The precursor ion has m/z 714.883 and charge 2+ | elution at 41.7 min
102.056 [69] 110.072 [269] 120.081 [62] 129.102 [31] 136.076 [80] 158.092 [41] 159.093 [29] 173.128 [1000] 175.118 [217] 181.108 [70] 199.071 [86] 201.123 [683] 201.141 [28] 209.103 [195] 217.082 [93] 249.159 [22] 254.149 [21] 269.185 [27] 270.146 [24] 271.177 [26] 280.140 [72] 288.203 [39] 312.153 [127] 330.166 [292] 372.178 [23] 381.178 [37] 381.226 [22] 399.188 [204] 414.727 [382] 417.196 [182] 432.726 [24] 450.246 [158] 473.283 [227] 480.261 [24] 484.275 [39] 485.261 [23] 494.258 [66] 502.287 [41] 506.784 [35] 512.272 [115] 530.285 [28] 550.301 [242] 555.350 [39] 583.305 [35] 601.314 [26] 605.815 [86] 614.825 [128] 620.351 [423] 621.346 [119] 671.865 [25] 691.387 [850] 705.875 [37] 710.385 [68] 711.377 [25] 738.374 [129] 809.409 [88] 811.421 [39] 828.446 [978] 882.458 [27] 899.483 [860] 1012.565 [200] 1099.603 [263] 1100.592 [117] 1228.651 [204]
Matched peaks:
y(1) 175.118
y(2) 288.203
y(4) 473.283
y(5) 620.351
y(6) 691.387
y(7) 828.446
y(7)++ 414.727
y(8) 899.483
y(8)++ 450.246
y(9) 1012.565
y(9)++ 506.784
y(10) 1099.603
y(10)++ 550.301
y(11) 1228.651
y(11)++ 614.825
b(2) 201.123
b(3) 330.166
b(4) 417.196
b(5) 530.285
b(6) 601.314
b(7) 738.374
b(8) 809.409
y(1)-NH3 158.092
y(2)-NH3 271.177
y(7)-NH3 811.421
y(8)-NH3 882.458
y(11)-H2O++ 605.815
b(3)-H2O 312.153
b(4)-H2O 399.188
b(5)-H2O 512.272
b(6)-H2O 583.305
a(2) 173.128
a(5) 502.287
a(7) 710.385
prec-H2O++ 705.875
internal AH-CO 181.108
internal ES-H2O 199.071
internal AH 209.103
internal ES 217.082
internal AHA 280.140
Imm-E 102.056
Imm-H 110.072
Imm-F 120.081
Match: SLESLAHAFGQIR [0.99]
PTMs: none
Formula: C63H101N19O19
Monoisotopic mass: 1427.7521 Da
Explained intensity: 92%
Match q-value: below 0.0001
Order not fixed by the main ion series: S1-L2, G10-Q11

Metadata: The digesting enzyme was trypsin. Data acquired on Q Exactive.